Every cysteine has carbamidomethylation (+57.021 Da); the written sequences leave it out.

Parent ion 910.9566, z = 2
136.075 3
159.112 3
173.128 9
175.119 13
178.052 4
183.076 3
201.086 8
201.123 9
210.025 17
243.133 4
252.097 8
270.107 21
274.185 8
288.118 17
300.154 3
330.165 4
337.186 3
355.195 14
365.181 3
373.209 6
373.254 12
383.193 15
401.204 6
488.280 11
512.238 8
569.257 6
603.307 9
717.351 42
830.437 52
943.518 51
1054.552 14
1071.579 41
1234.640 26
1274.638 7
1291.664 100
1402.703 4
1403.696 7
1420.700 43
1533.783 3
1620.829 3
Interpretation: EASLEGYQLLNDDVVR
Reliability: very high, 99%
Molecular formula: C78H125N21O29
Calculated mass: 1819.8952 Da
Share of listed intensity explained: 90%
Backbone bonds with an ion: 14 of 15
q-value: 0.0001
Marked peaks: imm. Y at 136.08, internal-SL-CO at 173.13, y1 at 175.12, b2-H2O at 183.08, b2 at 201.09, internal-SL at 201.12, internal-LE at 243.13, b3-H2O at 270.11, y2 at 274.19, b3 at 288.12, internal-LEG at 300.15, internal-SLE at 330.17, a4 at 373.21, y3 at 373.25, b4-H2O at 383.19, b4 at 401.20, y4 at 488.28, b5-H2O at 512.24, b6-H2O at 569.26, y5 at 603.31, y6 at 717.35, y7 at 830.44, y8 at 943.52, y9-NH3 at 1054.55, y9 at 1071.58, y10 at 1234.64, y11-NH3 at 1274.64, y11 at 1291.66, y12-H2O at 1402.70, y12 at 1420.70, y13 at 1533.78, y14 at 1620.83

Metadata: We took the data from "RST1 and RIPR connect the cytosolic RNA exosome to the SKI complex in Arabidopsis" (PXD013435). This sample is of Arabidopsis thaliana origin. Conditions of this sample: strain: Col-0; material: flower buds. The enzyme used for digestion was trypsin. The instrument in this experiment was Q Exactive.